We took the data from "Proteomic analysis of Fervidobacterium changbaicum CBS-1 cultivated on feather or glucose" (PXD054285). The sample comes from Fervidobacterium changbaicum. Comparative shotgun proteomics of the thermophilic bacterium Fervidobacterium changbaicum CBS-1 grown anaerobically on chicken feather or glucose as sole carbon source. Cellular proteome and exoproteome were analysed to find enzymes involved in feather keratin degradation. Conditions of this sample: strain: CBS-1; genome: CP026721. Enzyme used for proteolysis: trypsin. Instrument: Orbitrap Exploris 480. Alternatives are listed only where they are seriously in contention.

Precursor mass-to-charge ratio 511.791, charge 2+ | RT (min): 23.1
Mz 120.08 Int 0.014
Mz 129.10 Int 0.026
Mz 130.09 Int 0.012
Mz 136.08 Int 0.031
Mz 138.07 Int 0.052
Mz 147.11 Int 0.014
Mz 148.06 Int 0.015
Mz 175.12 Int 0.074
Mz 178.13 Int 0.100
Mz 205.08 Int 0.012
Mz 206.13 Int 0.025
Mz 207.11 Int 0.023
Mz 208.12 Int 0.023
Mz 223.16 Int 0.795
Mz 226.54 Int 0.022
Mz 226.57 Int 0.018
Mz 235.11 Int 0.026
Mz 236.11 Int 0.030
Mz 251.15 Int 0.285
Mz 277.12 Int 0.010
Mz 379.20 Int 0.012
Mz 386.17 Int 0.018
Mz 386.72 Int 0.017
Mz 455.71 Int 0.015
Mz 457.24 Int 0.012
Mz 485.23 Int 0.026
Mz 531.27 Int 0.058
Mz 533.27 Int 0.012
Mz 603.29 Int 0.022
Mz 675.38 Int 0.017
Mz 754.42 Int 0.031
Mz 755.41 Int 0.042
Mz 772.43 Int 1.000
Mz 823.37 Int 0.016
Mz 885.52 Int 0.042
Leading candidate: HIPSSNVLR
Conf.: 98%
Theoretical neutral mass: 1021.5669 Da
Source protein: Phospho-sugar mutase (CBS1_03985, A0ABX5QRM6)
Observed mass: 1021.567 Da
Labelled peaks: y1 175.12, a2 223.16, b2 251.15, internal-PSSN 386.17, y7 2+ 386.72, internal-PSSNV 485.23, y6 675.38, y7-H2O 754.42, y7-NH3 755.41, y7 772.43, y8 885.52